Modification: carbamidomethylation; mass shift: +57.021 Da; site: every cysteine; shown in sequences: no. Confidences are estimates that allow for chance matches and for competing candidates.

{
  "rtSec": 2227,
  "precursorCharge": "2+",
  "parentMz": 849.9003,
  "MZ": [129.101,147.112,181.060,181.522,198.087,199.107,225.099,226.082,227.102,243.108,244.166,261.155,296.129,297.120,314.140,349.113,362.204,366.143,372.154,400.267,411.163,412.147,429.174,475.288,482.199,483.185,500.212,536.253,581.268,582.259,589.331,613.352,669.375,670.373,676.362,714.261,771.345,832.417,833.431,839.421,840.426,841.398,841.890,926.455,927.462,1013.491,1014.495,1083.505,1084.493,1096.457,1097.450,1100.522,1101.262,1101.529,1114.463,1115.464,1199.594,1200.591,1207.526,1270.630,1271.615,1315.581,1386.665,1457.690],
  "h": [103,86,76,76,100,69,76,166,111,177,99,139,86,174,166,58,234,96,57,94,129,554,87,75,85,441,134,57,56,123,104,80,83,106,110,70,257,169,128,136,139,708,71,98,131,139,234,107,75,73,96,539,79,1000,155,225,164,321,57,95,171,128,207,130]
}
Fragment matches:
- 412.15: b4-NH3
- 1100.52: y10
- 483.19: b5-NH3
- 362.20: y3
- 243.11: b2
- 297.12: b3-NH3
- 226.08: b2-NH3
- 1199.59: y11
- 840.43: y7 isotope
- 1013.49: y9
- 261.16: y2
- 839.42: y7
- 500.21: b5
- 411.16: b4-H2O
- 582.26: b6-NH3
- 676.36: y6
- 1083.51: y10-NH3
- 589.33: y5
- 129.10: y1-H2O
- 926.46: y8
- 1270.63: y12
- 429.17: b4
- 147.11: y1
- 482.20: b5-H2O
- 225.10: b2-H2O
- 475.29: y4
- 372.15: NADA internal
- 581.27: b6-H2O
Call: QNADAVSSSYSNITNK (secure, 99%)
Modified residues: none; Molecular formula: C69H111N21O29; Calculated monoisotopic mass: 1697.7857 Da; Share of listed intensity explained: 44%; Backbone bonds with an ion: 13 of 15; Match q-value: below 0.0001; Protein: adenylate kinase (KIW84_010529, A0A9D5BE43); Protein positions: 245-260; Protein's organism: Pisum sativum; Observed mass: 1697.786 Da

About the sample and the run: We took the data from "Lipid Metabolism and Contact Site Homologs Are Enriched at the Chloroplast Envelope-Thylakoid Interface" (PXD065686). Sample source (organism): Lathyrus oleraceus. Sample details: material: chloroplast membrane fraction; extract: sucrose gradient membrane fraction, in-gel tryptic digest. Peptides were produced with trypsin as the protease. Acquisition instrument: Orbitrap Eclipse.